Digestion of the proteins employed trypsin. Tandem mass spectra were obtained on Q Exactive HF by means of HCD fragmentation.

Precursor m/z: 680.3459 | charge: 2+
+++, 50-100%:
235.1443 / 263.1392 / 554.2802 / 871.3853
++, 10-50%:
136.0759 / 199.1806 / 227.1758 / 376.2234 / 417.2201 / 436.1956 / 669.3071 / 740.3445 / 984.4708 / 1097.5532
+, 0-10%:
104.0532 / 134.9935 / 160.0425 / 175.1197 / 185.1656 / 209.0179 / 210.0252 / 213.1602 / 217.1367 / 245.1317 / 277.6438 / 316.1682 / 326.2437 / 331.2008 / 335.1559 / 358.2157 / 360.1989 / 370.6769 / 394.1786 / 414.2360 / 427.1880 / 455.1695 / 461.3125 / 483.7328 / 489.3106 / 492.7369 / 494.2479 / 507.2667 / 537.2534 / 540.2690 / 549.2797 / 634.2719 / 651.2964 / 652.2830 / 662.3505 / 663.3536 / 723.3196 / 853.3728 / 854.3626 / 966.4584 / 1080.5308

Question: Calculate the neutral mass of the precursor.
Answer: 1358.677 Da = 2 × (m/z − 1.00728).

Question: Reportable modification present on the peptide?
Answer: Yes, list deamidation on N7.

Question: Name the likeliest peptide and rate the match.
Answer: YVLIMAN(deam)HGGGAR (0.99)

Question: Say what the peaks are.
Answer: 554.2802 = y6, 263.1392 = b2, 235.1443 = a2, 871.3853 = y9, 376.2234 = b3, 740.3445 = y8, 136.0759 = imm. Y, 669.3071 = y7, 984.4708 = y10, 1097.5532 = y11, 199.1806 = int. LI-CO, 417.2201 = y5, 227.1758 = int. LI, 436.1956 = y9++, 492.7369 = y10++, 213.1602 = int. VL, 175.1197 = y1, 335.1559 = y7++, 370.6769 = y8++, 185.1656 = int. VL-CO, 652.2830 = y7-NH3, 489.3106 = b4, 358.2157 = b3-H2O, 245.1317 = b2-H2O, 549.2797 = y11++, 461.3125 = a4, 537.2534 = y6-NH3, 854.3626 = y9-NH3, 723.3196 = y8-NH3, 326.2437 = int. VLI, 360.1989 = y4, 277.6438 = y6++, 104.0532 = imm. M, 455.1695 = int. MAN(deam)H, 1080.5308 = y11-NH3, 316.1682 = int. IMA